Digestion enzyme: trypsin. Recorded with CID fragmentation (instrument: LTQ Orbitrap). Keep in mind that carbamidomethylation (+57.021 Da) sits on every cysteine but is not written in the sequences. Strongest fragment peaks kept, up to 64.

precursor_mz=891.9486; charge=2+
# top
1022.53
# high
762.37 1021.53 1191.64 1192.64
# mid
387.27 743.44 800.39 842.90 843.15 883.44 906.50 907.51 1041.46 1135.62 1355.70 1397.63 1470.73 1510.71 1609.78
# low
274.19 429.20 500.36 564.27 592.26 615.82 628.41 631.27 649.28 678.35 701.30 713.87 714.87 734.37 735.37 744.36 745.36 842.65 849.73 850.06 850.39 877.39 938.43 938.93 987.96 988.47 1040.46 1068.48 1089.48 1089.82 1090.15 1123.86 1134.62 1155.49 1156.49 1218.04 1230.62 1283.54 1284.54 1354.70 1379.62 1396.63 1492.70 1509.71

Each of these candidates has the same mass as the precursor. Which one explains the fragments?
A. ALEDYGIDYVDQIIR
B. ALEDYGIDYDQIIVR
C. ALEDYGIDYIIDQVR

Best fit: B
Per candidate, the matched b and y ions number 13 for A, 21 for B and 15 for C.

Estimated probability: 99%
Annotation: y2 (274.19); y3 (387.27); b4 (429.20); y4 (500.36); a5 (564.27); b5 (592.26); y5 (628.41); b6-H2O (631.27); b6 (649.28); a7 (734.37); y12(2+) (735.37); y6 (743.44); b7-H2O (744.36); b7 (762.37); b8 (877.39); y7 (906.50); y8 (1021.53); b9 (1040.46); y9 (1134.62); b10 (1155.49); y10 (1191.64); b11 (1283.54); y11 (1354.70); b12 (1396.63); b13 (1509.71)